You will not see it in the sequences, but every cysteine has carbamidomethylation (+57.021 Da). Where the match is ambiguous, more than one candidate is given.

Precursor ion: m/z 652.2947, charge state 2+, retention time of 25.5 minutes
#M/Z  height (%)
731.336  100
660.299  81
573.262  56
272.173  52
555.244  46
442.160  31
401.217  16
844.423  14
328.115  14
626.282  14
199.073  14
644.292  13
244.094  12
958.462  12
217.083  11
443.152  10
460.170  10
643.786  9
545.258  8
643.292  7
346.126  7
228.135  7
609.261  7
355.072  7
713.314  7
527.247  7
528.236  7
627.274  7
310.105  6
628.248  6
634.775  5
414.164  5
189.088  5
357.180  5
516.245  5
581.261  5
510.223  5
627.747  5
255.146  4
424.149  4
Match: ESENLASGDQ(deam)PR 0.99
Calculated mass: 1302.5688 Da | Mass error: +4.6 ppm | Backbone bonds with an ion: 8 of 11 | Species: Homo sapiens | Residues the ladder does not order: E1-S2, S7-G8, P11-R12
Fragment annotation: y2 = 272.17, y3 = 401.22, y4 = 516.25, y6 = 660.30, y7 = 731.34, y8 = 844.42, y9 = 958.46, b2 = 217.08, b3 = 346.13, b4 = 460.17, b6 = 644.29, y2-NH3 = 255.15, b2-H2O = 199.07, b3-H2O = 328.12, b4-H2O = 442.16, b5-H2O = 555.24, b6-H2O = 626.28, b7-H2O = 713.31, a2 = 189.09, precursor-H2O++ = 643.29, precursor-NH3++ = 643.79, int NL = 228.14, int EN = 244.09, int ENL = 357.18

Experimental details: Species of origin: Homo sapiens. The proteins had been digested by trypsin. Ions fragmented via HCD.